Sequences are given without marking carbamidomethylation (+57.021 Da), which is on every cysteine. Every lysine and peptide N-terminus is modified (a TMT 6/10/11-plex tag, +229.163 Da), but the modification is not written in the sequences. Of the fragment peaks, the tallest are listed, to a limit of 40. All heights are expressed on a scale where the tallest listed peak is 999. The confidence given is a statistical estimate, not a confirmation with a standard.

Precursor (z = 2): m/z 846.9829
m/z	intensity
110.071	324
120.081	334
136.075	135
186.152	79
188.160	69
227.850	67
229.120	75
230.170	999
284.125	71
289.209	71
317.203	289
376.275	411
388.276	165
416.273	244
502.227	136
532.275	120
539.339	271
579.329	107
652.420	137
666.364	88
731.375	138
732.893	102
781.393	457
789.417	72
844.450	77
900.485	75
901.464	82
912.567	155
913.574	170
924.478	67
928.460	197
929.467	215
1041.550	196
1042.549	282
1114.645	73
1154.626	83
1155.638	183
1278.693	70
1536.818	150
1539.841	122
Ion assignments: 376.275 y1 +K | 539.339 y2 +Y | 652.420 y3 +L | 912.567 y5 +FL | 1114.645 y7 +SD | 317.203 b1 +S | 416.273 b2 +V | 579.329 b3 +Y | 666.364 b4 +S | 781.393 b5 +D | 928.460 b6 +F | 1041.550 b7 +L | 1154.626 b8 +L | 289.209 a1 | 388.276 a2 | 120.081 imm(F) | 136.075 imm(Y) | 230.170 whole tag | 913.574 y5 M+1 | 929.467 b6 M+1
Top candidate: SVYSDFLLYK, probability 0.99
PTMs: only the fixed ones; Elemental formula: C76[13C]8H127N13[15N]2O21; Precursor error: -1.6 ppm; Bonds covered: 9 of 9; Protein: Cathepsin B (CTSB, P07858); Neutral mass: 1691.951 Da; Peptide ends: one end was not made by the enzyme

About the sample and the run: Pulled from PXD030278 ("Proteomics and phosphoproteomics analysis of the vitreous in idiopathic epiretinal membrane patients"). Taxonomy: Homo sapiens. The study characterizes the vitreous proteome and phosphoproteome of patients with idiopathic epiretinal membrane, compared with patients with idiopathic macular hole as controls, to find fibrosis-related biomarkers and therapeutic targets. Samples were TMT-labelled and pooled, with parallel reaction monitoring used for verification. The sample: material: vitreous humor. Digestion enzyme: trypsin. Note that the data were acquired on Orbitrap Exploris 480 with HCD fragmentation.